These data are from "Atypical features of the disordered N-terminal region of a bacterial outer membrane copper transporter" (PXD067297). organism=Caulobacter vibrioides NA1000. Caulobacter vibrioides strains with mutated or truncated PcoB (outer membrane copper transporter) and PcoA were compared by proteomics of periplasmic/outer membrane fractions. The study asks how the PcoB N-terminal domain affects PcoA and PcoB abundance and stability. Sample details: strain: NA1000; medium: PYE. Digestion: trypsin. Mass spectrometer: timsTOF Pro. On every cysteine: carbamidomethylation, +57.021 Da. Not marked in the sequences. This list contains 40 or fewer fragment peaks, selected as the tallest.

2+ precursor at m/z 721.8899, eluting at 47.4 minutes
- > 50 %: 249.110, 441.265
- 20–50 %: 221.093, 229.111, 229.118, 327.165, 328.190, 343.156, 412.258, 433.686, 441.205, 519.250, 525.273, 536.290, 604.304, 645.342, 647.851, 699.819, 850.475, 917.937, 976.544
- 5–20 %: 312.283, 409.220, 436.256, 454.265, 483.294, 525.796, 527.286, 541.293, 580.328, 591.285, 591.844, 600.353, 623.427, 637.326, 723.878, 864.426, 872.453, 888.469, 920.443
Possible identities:
* DIVINPAGTITVTE, probability 0.75
Ions assigned: 229.118 is b2, 249.110 is y2, 327.165 is int. PAGT, 328.190 is b3, 441.265 is b4, 645.342 is y6-H2O, 888.469 is y9, 976.544 is b10-H2O